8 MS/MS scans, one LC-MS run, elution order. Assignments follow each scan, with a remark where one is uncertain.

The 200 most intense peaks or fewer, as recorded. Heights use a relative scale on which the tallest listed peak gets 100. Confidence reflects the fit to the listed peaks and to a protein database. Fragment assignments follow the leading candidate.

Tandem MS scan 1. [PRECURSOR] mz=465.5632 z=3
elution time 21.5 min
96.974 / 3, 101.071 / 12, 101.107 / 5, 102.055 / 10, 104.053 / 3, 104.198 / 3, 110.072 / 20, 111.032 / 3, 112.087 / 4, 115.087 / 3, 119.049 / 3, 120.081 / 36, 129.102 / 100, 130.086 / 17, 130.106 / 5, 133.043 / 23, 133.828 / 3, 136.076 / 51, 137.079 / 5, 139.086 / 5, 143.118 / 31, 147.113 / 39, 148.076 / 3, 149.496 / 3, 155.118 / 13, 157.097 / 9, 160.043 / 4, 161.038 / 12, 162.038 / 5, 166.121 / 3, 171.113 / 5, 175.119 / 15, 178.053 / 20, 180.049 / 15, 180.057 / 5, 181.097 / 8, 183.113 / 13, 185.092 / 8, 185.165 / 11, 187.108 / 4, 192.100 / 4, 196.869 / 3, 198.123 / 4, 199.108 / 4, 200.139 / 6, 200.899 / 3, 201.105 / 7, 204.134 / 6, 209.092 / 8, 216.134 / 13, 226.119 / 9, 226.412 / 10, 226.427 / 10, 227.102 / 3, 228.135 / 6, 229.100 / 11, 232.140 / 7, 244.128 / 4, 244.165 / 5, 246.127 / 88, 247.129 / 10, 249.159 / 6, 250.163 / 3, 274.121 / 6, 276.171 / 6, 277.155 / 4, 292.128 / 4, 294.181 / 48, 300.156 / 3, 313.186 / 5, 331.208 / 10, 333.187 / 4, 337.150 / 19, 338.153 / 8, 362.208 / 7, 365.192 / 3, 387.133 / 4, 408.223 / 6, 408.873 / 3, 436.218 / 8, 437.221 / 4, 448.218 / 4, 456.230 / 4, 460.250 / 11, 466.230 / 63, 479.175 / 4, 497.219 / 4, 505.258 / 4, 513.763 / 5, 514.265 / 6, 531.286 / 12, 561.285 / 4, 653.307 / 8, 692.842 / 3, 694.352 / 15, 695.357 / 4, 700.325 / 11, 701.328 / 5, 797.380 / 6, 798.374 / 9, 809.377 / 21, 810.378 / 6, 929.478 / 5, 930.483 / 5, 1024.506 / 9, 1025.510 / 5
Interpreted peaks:
mz,ion
175.119,y1 +R
232.140,y2 +G
331.208,y3 +V
460.250,y4 +E
531.286,y5 +A
694.352,y6 +Y
809.377,y7 +D
1024.506,y9 +SK
561.285,y10²⁺ +P
274.121,b2 +C(cam)L
514.265,y5-NH3
133.043,a1
246.127,a2
300.156,int(AEV)
313.186,int(PSK)
479.175,int(DYAE)
101.107,imm. K
102.055,imm. E
112.087,imm. R-NH3
136.076,imm. Y
137.079,imm. Y iso1
247.129,a2 iso1
695.357,y6 iso1
810.378,y7 iso1
1025.510,y9 iso1
Ranked matches: {"C(cam)LPSKDYAEVGR": "99%"}

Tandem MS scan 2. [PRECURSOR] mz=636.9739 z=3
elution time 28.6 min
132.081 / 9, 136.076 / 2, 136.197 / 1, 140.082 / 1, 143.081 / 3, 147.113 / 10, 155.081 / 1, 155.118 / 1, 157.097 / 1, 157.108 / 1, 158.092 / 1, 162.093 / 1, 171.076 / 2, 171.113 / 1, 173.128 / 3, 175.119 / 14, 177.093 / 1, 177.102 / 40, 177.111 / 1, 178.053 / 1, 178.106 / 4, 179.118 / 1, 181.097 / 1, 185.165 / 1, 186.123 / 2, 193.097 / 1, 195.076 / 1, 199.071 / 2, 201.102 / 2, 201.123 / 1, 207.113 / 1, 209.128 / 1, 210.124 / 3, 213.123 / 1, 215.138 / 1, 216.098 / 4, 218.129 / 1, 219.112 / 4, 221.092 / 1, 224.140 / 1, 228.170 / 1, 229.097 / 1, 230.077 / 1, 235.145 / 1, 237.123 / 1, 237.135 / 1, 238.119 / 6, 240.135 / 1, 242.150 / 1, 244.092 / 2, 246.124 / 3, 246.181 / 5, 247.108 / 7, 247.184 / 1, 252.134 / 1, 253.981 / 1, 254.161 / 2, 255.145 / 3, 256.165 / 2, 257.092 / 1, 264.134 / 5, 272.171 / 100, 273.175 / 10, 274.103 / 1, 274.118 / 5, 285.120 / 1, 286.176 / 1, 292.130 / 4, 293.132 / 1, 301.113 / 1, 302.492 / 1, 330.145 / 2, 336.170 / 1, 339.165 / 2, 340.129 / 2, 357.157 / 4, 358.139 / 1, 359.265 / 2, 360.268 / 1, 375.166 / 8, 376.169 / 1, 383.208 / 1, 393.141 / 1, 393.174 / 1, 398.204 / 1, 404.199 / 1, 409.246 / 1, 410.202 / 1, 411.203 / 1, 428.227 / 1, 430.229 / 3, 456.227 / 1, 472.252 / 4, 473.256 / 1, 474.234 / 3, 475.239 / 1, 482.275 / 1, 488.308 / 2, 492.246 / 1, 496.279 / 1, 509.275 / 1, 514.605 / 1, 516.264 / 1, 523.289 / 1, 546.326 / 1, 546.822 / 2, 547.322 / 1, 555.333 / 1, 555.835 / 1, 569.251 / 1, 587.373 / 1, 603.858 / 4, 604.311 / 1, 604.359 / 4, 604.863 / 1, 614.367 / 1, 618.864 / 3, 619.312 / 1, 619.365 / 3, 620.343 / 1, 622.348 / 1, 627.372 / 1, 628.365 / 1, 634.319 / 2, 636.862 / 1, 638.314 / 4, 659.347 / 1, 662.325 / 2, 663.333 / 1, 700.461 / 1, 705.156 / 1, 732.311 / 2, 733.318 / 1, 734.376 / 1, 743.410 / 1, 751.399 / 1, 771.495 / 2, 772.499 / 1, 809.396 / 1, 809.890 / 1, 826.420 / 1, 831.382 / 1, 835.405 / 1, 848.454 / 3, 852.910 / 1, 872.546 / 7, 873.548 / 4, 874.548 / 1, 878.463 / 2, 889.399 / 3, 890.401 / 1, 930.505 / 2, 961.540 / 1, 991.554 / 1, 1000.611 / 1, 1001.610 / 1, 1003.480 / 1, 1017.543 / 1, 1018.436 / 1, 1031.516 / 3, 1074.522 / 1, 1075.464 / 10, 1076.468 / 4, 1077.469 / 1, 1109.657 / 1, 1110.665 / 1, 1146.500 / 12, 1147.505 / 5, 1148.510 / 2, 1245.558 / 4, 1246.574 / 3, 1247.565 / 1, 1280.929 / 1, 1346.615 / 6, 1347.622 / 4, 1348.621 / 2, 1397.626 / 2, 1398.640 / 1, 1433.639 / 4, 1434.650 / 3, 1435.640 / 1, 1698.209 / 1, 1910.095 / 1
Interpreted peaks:
mz,ion
175.119,y1 +R
272.171,y2 +P
743.410,y6
1346.615,y13
809.396,y16²⁺ +TVA
852.910,y17²⁺ +S
292.130,b2 +(cam)-FS
393.174,b3 +T
492.246,b4 +V
157.108,y1-H2O
158.092,y1-NH3
254.161,y2-H2O
255.145,y2-NH3
274.118,b2-H2O
375.166,b3-H2O
474.234,b4-H2O
177.102,a1
264.134,a2
171.113,int(VA)
173.128,int(TV-CO)
201.123,int(TV)
216.098,int(GSA)
274.103,int(GES)
472.252,int(DTVR)
178.106,a1 iso1
273.175,y2 iso1
293.132,b2 iso1
376.169,b3-H2O iso1
473.256,int(DTVR) iso1
475.239,b4-H2O iso1
1347.622,y13 iso1
1348.621,y13 iso2
Ranked matches: {"(cam)-FSTVAGESGSADTVRDPR": "40%"}

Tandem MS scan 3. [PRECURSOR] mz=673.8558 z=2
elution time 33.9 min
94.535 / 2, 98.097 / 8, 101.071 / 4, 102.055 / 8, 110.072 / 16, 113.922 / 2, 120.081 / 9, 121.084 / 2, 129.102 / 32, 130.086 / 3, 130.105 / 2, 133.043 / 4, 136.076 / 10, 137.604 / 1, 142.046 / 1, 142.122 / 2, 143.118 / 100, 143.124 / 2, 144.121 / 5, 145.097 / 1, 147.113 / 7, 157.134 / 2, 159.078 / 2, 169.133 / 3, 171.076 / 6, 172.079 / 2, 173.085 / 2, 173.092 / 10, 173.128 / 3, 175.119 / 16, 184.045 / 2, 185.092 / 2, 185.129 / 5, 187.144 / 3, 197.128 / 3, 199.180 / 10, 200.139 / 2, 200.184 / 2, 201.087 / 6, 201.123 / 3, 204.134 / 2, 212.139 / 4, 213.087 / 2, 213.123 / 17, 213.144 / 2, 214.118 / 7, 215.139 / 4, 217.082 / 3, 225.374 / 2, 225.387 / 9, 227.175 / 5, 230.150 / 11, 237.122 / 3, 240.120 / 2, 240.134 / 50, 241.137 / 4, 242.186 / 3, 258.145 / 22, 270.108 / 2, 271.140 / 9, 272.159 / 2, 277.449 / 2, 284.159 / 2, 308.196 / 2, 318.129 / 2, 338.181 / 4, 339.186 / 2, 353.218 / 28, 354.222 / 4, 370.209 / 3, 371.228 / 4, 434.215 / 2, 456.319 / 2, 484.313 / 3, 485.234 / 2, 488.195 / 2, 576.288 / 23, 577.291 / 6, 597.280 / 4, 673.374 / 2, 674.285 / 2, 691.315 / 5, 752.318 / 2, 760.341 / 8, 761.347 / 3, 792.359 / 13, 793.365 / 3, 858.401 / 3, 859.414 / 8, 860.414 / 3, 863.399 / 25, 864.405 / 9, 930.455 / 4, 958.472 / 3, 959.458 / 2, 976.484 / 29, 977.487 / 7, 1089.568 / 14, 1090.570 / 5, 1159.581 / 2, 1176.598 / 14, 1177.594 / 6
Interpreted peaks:
mz,ion
175.119,y1 +R
338.181,y2 +Y
576.288,y4 +HT
691.315,y5 +D
792.359,y6 +T
863.399,y7 +A
976.484,y8 +I
1089.568,y9 +I
1176.598,y10 +S
258.145,b2 +(cam)-LS
371.228,b3 +I
484.313,b4 +I
958.472,y8-H2O
959.458,y8-NH3
1159.581,y10-NH3
240.134,b2-H2O
353.218,b3-H2O
143.118,a1
230.150,a2
456.319,a4
145.097,int(AT-CO)
157.134,int(IA-CO)
173.092,int(AT)
173.128,int(SI-CO)
185.129,int(IA)
199.180,int(II-CO)
201.123,int(SI)
217.082,int(TD)
227.175,int(II)
110.072,imm. H
136.076,imm. Y
144.121,a1 iso1
200.184,int(II-CO) iso1
241.137,b2-H2O iso1
339.186,y2 iso1
354.222,b3-H2O iso1
577.291,y4 iso1
793.365,y6 iso1
864.405,y7 iso1
977.487,y8 iso1
1090.570,y9 iso1
1177.594,y10 iso1
Ranked matches: {"(cam)-LSIIATDHTYR": "85%"}

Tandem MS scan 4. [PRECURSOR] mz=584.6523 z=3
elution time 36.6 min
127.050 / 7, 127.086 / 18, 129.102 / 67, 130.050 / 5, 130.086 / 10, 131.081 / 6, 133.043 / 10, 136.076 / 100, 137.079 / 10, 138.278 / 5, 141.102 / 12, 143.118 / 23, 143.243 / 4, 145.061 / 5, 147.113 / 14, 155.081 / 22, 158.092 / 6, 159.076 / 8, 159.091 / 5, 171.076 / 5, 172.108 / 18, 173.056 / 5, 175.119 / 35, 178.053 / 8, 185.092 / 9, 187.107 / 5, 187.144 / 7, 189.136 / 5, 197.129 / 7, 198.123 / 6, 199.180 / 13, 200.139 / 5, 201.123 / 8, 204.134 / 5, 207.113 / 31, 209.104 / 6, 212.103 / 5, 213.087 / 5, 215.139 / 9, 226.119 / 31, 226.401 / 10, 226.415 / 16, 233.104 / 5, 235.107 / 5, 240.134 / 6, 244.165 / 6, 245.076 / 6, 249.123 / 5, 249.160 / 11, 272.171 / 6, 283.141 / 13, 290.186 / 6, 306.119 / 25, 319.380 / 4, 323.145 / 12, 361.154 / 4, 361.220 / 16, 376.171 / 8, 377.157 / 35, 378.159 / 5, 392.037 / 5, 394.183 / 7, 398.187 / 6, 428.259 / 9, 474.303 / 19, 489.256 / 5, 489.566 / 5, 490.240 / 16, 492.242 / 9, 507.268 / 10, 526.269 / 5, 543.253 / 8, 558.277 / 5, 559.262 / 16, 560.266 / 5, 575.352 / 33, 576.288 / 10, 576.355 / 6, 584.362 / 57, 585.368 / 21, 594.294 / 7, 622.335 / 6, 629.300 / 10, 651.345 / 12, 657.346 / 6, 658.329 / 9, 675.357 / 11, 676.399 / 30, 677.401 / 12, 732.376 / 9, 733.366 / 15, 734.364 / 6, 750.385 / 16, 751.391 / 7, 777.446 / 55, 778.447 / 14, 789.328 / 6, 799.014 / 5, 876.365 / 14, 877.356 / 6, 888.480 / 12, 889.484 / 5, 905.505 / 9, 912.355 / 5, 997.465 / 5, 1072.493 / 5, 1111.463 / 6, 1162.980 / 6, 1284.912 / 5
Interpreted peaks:
mz,ion
175.119,y1 +R
361.220,y3 +SV
474.303,y4 +L
575.352,y5 +T
676.399,y6 +T
777.446,y7 +T
905.505,y8 +Q
323.145,b2 +QH(cam)
394.183,b3 +A
507.268,b4 +L
594.294,b5 +S
750.385,b7 +VG
158.092,y1-NH3
172.108,y3-H2O²⁺
888.480,y8-NH3
306.119,b2-NH3
376.171,b3-H2O
377.157,b3-NH3
489.256,b4-H2O
490.240,b4-NH3
576.288,b5-H2O
675.357,b6-H2O
732.376,b7-H2O
733.366,b7-NH3
283.141,int(GPQ)
378.159,b3-NH3 iso1
576.355,y5 iso1
677.401,y6 iso1
734.364,b7-NH3 iso1
751.391,b7 iso1
778.447,y7 iso1
889.484,y8-NH3 iso1
Ranked matches: {"QH(cam)ALSVGPQTTTLSVR": "45%", "(cam)-QHALSVGPQTTTLSVR": "25%"}
Too few site-determining ions to place the modification firmly.

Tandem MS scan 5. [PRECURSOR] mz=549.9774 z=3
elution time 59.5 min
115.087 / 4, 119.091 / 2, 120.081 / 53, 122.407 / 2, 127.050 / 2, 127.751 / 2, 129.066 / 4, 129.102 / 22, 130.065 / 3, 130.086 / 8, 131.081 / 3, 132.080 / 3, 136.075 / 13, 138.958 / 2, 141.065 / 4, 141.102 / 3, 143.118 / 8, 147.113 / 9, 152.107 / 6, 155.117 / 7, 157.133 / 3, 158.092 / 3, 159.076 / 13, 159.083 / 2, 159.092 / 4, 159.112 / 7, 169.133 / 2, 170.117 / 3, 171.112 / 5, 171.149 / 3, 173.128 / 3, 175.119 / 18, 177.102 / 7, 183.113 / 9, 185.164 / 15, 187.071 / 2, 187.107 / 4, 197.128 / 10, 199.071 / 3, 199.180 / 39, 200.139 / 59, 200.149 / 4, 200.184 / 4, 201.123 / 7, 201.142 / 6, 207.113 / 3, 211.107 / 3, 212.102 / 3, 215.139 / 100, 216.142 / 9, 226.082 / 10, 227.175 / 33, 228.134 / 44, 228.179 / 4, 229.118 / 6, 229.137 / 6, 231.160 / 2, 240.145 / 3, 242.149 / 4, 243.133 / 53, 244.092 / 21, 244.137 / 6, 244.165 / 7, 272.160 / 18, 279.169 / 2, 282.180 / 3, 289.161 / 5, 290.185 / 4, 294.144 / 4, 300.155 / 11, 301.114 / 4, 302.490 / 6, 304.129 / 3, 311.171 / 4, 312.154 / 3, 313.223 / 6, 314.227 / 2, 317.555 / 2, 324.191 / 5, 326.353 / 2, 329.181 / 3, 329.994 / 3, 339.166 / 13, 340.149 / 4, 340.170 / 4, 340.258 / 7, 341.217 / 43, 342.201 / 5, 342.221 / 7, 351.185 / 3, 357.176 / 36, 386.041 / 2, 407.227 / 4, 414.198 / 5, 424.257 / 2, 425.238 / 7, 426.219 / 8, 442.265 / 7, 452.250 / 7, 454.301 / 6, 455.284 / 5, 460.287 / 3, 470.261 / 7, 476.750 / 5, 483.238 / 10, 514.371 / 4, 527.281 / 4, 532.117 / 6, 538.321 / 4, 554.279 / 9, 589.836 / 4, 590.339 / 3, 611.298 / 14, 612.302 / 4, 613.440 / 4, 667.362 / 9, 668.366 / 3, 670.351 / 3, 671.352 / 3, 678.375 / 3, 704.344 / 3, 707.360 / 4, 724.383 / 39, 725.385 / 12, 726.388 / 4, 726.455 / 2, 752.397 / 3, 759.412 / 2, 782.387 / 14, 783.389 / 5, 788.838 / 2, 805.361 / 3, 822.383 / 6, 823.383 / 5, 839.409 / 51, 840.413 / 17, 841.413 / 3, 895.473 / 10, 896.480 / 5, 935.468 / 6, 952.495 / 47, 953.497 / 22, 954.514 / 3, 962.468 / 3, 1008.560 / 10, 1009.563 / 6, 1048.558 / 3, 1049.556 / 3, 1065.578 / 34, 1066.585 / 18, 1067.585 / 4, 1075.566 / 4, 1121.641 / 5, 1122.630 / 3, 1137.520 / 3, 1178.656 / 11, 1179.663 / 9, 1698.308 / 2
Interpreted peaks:
mz,ion
175.119,y1 +R
289.161,y2 +N
483.238,y3 +H(cam)
611.298,y4 +Q
724.383,y5 +L
839.409,y6 +D
952.495,y7 +L
476.750,y7²⁺
1065.578,y8 +L
1178.656,y9 +L
589.836,y9²⁺
243.133,b2 +LE
357.176,b3 +N
470.261,b4 +L
158.092,y1-NH3
707.360,y5-NH3
822.383,y6-NH3
935.468,y7-NH3
1048.558,y8-NH3
759.412,y12-NH3²⁺
339.166,b3-H2O
340.149,b3-NH3
452.250,b4-H2O
215.139,a2
329.181,a3
442.265,a4
340.258,int(LLL)
341.217,int(NLL)
342.201,int(LLD)
454.301,int(NLLL)
455.284,int(LLLD)
216.142,a2 iso1
244.137,b2 iso1
340.170,b3-H2O iso1
342.221,int(NLL) iso1
590.339,y9²⁺ iso1
612.302,y4 iso1
725.385,y5 iso1
726.388,y5 iso2
823.383,y6-NH3 iso1
840.413,y6 iso1
841.413,y6 iso2
953.497,y7 iso1
1049.556,y8-NH3 iso1
1066.585,y8 iso1
1067.585,y8 iso2
1179.663,y9 iso1
Ranked matches: {"LENLLLLDLQH(cam)NR": "70%"}

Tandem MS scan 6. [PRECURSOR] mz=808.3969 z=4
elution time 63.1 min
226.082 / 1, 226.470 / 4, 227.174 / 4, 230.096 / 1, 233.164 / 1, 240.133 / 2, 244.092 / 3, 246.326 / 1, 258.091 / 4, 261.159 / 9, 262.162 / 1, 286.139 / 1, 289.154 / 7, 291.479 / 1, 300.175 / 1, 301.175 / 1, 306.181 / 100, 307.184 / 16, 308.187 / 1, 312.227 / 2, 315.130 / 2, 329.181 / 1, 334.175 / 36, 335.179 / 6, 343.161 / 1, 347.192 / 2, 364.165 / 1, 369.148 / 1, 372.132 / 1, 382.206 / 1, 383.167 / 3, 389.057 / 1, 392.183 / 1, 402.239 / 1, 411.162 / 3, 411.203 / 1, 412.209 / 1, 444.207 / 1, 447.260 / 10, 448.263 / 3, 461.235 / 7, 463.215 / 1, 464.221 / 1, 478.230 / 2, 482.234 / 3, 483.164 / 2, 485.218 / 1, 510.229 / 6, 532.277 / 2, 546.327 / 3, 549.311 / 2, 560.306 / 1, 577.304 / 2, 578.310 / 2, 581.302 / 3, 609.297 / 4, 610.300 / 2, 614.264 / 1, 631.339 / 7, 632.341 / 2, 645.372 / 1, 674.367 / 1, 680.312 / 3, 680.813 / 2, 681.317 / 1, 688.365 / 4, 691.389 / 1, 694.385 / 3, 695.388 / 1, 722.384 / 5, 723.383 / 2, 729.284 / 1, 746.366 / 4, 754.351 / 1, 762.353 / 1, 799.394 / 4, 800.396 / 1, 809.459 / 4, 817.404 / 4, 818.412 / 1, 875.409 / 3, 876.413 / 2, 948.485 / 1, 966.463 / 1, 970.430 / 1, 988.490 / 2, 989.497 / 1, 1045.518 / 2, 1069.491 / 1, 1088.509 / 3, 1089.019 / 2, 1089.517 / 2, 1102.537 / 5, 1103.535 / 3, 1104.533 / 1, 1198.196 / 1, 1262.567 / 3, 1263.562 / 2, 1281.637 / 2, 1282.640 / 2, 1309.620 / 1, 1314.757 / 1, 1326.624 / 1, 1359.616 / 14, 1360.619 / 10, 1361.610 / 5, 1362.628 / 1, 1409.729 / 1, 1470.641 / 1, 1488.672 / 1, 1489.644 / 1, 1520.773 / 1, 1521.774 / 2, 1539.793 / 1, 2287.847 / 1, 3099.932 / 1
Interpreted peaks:
mz,ion
347.192,y3 +EAK
461.235,y4 +N
560.306,y5 +V
631.339,y6 +A
746.366,y7 +D
875.409,y8 +E
988.490,y9 +L
1045.518,y10 +G
1102.537,y11 +G
1262.567,y12 +C(cam)
1359.616,y13 +P
680.312,y13²⁺
1488.672,y14 +E
1088.509,y20²⁺
966.463,y27³⁺
334.175,b2 +(cam)-YL
447.260,b3 +I
546.327,b4 +V
329.181,y3-H2O
444.207,y4-NH3
1470.641,y14-H2O
306.181,a2
226.082,int(NE-H2O)
227.174,int(LI)
230.096,int(PC(cam)-CO)
244.092,int(NE)
258.091,int(PC(cam))
286.139,int(DAV)
312.227,int(IVV)
315.130,int(NEA)
343.161,int(VNE)
372.132,int(PC(cam)GG)
411.162,int(TDGH)
463.215,int(LEGY)
478.230,int(EGYK)
485.218,int(PC(cam)GGL)
614.264,int(PC(cam)GGLE)
688.365,int(PLEGYK)
307.184,a2 iso1
308.187,a2 iso2
335.179,b2 iso1
448.263,b3 iso1
632.341,y6 iso1
680.813,y13²⁺ iso1
681.317,y13²⁺ iso2
876.413,y8 iso1
989.497,y9 iso1
1089.019,y20²⁺ iso1
1089.517,y20²⁺ iso2
1103.535,y11 iso1
1104.533,y11 iso2
1263.562,y12 iso1
1360.619,y13 iso1
1361.610,y13 iso2
Ranked matches: {"(cam)-YLIVVTDGHPLEGYKEPC(cam)GGLEDAVNEAK": "70%"}

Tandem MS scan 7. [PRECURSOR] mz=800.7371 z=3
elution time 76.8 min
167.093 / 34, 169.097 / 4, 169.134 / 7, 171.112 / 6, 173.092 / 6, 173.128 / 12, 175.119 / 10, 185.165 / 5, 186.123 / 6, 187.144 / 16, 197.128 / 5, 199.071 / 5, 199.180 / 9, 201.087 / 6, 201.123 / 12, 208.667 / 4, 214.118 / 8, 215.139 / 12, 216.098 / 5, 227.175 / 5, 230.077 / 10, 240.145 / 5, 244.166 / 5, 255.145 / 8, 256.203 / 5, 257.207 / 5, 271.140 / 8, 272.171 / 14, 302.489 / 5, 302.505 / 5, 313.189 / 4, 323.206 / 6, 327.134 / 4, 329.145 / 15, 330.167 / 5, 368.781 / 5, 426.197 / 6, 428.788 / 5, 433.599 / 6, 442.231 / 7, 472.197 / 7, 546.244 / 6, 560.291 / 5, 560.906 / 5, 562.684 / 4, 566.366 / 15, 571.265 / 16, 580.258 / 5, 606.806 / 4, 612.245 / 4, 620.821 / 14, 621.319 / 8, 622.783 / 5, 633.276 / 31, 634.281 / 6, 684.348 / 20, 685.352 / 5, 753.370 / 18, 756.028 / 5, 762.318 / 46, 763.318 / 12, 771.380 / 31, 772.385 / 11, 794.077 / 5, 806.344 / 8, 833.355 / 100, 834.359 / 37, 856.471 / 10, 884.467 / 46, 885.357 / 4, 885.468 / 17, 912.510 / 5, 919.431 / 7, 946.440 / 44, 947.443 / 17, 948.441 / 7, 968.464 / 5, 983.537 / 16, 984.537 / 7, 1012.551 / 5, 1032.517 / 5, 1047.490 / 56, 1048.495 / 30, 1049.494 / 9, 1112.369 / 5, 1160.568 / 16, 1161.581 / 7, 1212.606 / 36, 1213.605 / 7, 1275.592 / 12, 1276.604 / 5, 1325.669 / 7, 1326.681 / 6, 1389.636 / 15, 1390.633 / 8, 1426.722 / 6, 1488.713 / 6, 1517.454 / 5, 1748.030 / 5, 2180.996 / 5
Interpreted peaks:
mz,ion
175.119,y1 +R
272.171,y2 +P
546.244,y4 +NC(cam)
633.276,y5 +S
762.318,y6 +E
833.355,y7 +A
946.440,y8 +I
1047.490,y9 +T
1160.568,y10 +L
1275.592,y11 +D
1389.636,y12 +N
1488.713,y13 +V
201.087,b3²⁺ +M(ox)RD(-h2o)
620.821,b11²⁺
884.467,b16²⁺
255.145,y2-NH3
240.145,b2-CH4SO
173.128,int(LS-CO)
186.123,int(VN-CO)
187.144,int(LT-CO)
197.128,int(LT-H2O)
201.123,int(LS)
214.118,int(VN)
215.139,int(LT)
230.077,int(ND)
329.145,int(VND)
330.167,int(DLT)
442.231,int(IVND)
621.319,b11²⁺ iso1
634.281,y5 iso1
763.318,y6 iso1
834.359,y7 iso1
947.443,y8 iso1
948.441,y8 iso2
1048.495,y9 iso1
1049.494,y9 iso2
1276.604,y11 iso1
1390.633,y12 iso1
Ranked matches: {"M(ox)RD(-h2o)VVLSIVNDLTIAESNC(cam)PR": "55%", "M(ox)RDVVLS(-h2o)IVNDLTIAESNC(cam)PR": "30%"}
Too few site-determining ions to place the modification firmly.

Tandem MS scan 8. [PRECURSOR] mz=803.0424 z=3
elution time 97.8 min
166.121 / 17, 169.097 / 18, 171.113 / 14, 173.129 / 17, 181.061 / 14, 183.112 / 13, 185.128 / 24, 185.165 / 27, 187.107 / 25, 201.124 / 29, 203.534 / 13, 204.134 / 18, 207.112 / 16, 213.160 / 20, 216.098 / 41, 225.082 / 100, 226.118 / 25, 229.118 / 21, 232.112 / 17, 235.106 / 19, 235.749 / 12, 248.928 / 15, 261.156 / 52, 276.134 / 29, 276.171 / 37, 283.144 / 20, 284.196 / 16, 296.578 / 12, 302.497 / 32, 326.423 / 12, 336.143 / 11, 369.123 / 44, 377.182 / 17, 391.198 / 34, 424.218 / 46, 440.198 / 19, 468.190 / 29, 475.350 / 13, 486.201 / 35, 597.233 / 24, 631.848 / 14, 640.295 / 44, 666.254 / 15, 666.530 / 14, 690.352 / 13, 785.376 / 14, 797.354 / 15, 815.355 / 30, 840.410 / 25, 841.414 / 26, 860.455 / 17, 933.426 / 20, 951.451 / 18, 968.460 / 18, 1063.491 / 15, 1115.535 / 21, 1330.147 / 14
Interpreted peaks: no ion series assigned
Ranked matches: unassigned

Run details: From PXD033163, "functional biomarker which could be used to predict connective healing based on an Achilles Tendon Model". Species: Homo sapiens. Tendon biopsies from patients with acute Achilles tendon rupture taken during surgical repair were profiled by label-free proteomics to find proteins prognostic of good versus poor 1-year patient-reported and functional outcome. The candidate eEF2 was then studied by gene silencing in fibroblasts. Pulverized tendon solubilized in urea/NaCl/ProteaseMAX with bead disruption, reduced, alkylated, trypsin digested overnight, C18 cleanup; C18 EASY-spray nanoLC on Ultimate 3000 with Q Exactive HF, data-dependent HCD; label-free quantification. Sample conditions: material: Achilles tendon biopsy; clinical group: acute Achilles tendon rupture; method: C18 nanoLC, Q Exactive HF, data-dependent HCD. Protein digestion was performed with trypsin. The peptide ions were fragmented by HCD.